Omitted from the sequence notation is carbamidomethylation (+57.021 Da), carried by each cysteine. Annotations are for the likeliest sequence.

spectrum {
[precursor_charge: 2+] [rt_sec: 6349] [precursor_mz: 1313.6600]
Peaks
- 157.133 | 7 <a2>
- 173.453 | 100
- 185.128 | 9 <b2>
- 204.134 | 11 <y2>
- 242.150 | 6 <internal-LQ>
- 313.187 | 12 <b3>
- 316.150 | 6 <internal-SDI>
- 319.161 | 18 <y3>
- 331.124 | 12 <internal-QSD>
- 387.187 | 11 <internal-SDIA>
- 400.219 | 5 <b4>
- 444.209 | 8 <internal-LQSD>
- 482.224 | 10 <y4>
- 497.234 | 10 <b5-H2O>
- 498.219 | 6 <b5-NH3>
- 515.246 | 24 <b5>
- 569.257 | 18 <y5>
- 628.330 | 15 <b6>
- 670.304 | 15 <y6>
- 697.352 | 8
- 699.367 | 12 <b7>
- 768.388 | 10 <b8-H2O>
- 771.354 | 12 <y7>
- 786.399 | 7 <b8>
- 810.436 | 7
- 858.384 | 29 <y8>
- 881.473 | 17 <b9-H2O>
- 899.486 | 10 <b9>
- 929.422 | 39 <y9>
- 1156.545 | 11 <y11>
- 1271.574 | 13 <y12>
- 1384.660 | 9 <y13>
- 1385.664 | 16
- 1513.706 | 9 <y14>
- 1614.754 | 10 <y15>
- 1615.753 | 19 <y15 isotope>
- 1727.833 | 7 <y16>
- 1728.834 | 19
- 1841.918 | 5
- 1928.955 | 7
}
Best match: ALQSDIASLLTELDNIASTTSYN[Deamidated]GK - confident
Modifications: deamidation on N23; Chemical formula: C112H184N28O44; Precursor error: +1.3 ppm; Matched intensity: 72%; Bond coverage: 21 of 24; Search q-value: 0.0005; Protein match: Flagellin (SMUL_3194, A0AA86AP01); Position in protein: 111-135; Taxon: Sulfurospirillum multivorans; Neutral mass: 2625.305 Da; Stretches of unproven order: A1-L2, N15-I16, G24-K25

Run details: Species in the dataset: Sulfurospirillum multivorans and Sulfurospirillum cavolei NBRC 109482. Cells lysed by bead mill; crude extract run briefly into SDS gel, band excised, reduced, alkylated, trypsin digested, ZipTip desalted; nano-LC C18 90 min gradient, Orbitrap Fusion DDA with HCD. Sample conditions: material: cells; extract: crude extract, short SDS gel cleanup. Protease: trypsin. Spectra were recorded on Orbitrap Fusion using HCD fragmentation.